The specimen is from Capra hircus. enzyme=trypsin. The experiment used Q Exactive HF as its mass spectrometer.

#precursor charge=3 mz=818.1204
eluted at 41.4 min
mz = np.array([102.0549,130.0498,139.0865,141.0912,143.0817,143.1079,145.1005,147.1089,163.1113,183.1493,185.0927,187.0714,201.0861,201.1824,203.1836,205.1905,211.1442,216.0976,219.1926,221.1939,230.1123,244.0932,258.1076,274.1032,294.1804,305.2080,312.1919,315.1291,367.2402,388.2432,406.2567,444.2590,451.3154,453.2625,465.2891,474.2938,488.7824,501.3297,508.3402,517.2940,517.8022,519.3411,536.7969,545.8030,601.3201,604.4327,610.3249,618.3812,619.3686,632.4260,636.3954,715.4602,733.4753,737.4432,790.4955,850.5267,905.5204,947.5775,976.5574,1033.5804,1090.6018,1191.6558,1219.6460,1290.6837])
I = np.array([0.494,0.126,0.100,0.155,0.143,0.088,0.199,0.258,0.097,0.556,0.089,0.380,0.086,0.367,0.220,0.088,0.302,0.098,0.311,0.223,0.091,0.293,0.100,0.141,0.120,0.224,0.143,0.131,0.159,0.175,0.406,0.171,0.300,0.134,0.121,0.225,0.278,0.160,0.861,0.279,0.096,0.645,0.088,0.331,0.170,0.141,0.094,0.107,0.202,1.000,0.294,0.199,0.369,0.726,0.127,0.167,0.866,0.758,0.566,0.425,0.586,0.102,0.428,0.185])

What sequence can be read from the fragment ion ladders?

The 3+ precursor ion, m/z 818.1204, has neutral mass 2451.339 Da.

From the C-terminus, the y series, with water plus one proton (19.018) as its origin:
y1 451.3154: +432.2976 = K(+304.21)
y2 508.3402: +57.0248 = G
y3 636.3954: +128.0552 = Q
y4 737.4432: +101.0478 = T
y5 850.5267: +113.0835 = L/I
y6 947.5775: +97.0508 = P
From the last y ion to the intact peptide (MH+): 1504.77 = a gap (residues unknown)

b series (read from the N-terminus; start 1.007, a proton):
b1 406.2567: +405.2494 = T with the terminal +304.21
b2 519.3411: +113.0844 = L/I
b3 632.4260: +113.0849 = L/I
b4 733.4753: +101.0493 = T
b5 790.4955: +57.0202 = G
b6 905.5204: +115.0249 = D
b7 976.5574: +71.0370 = A
b8 1033.5804: +57.0230 = G
b9 1090.6018: +57.0214 = G
b10 1219.6460: +129.0442 = E
b11 1290.6837: +71.0377 = A

Given the precursor mass, the b ion at 1290.6837 and the y ion at 947.5775 break bonds that are 215.09 apart: possibly N + T, or Q + S

So far the sequence reads [iTRAQ8plex]-TLLTGDAGGEA<215.09>PLTQGK[iTRAQ8plex], with masses in place of the unread parts. L = Leu or Ile.

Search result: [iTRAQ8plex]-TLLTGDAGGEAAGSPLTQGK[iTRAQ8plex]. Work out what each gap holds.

AGS weighs 215.091, for the gap of 215.09.
Peptide mass: 2451.343 Da (calculated).

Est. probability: 99%
Fragment matches:
b3	632.4260
b6	905.5204
y2	508.3402
y6	947.5775
y4	737.4432
b2	519.3411
b9	1090.6018
b7	976.5574
int PL-CO	183.1493
imm E	102.0549
b10	1219.6460
b8	1033.5804
b1	406.2567
int DA	187.0714
b4	733.4753
int PL	211.1442
y1	451.3154
y3	636.3954
int GDA	244.0932
y6++	474.2938
y3-NH3	619.3686
b4-H2O	715.4602
b11	1290.6837
y5	850.5267
b2-H2O	501.3297
int AA	143.0817
int PLT	312.1919
a3	604.4327
int TGD	274.1032
int AGGE	315.1291
b5	790.4955
y6-H2O++	465.2891
int PLT-H2O	294.1804
y3-H2O	618.3812
a10	1191.6558
int GEA	258.1076
int AGS	216.0976
int TQ	230.1123
int SP	185.0927
int EA	201.0861